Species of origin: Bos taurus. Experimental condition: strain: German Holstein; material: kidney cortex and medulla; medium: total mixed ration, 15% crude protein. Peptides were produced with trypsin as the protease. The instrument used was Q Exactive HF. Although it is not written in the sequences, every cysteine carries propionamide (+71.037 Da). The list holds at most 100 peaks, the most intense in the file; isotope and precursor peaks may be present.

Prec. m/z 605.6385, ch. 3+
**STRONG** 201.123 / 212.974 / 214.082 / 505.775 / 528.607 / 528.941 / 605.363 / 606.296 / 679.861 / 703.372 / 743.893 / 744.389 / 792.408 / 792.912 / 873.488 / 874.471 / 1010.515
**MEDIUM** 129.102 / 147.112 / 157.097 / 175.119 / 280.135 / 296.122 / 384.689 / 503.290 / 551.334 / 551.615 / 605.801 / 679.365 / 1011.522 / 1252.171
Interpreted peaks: 175.119 y(1) | 503.290 y(4) | 703.372 y(6) | 873.488 y(8) | 505.775 y(9)²⁺ | 679.365 y(12)²⁺ | 743.893 y(13)²⁺ | 792.408 y(14)²⁺ | 528.607 y(14)³⁺ | 214.082 b(3)-H2O | 528.941 y(14)³⁺+i | 679.861 y(12)²⁺+i | 744.389 y(13)²⁺+i | 792.912 y(14)²⁺+i
Sequence: GSSPESFIHGIAESQLR (99%)
Molecular formula: C78H123N23O27 | Backbone bonds with an ion: 8 of 16 | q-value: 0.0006 | Taxon: Bos taurus | Neutral mass: 1813.894 Da | Order not fixed by the main ion series: G1-S3, S6-I8, G10-I11, A12-E13, S14-L16